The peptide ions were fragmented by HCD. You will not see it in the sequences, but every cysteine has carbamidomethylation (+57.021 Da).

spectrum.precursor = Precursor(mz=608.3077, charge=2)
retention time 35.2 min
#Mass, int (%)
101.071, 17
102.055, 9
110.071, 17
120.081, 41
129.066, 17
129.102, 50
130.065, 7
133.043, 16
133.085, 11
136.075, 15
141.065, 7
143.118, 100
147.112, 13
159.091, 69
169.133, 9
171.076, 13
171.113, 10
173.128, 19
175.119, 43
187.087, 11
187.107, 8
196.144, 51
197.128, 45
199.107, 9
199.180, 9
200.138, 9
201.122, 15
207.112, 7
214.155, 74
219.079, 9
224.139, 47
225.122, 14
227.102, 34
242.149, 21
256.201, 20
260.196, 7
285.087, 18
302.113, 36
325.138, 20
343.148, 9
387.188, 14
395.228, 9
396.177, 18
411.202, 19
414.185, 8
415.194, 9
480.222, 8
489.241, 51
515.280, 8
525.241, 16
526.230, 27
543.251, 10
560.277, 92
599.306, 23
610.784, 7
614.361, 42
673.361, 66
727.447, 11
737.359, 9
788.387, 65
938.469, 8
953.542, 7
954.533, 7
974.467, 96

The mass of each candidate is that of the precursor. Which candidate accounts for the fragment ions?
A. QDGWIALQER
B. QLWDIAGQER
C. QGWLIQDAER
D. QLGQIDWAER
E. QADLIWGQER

B, that is, QLWDIAGQER.

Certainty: confident
Peak labels: [(101.07, "a_1"), (102.06, "immonium E"), (129.07, "internal AG"), (159.09, "immonium W"), (175.12, "y_1"), (214.16, "a_2"), (224.14, "b_2-18"), (225.12, "b_2-17"), (242.15, "b_2"), (302.11, "internal WD"), (411.20, "b_3-17"), (415.19, "y_3-17"), (489.24, "y_4"), (525.24, "b_4-18"), (526.23, "b_4-17"), (543.25, "b_4"), (560.28, "y_5"), (599.31, "parent-18^2+"), (673.36, "y_6"), (788.39, "y_7"), (974.47, "y_8")]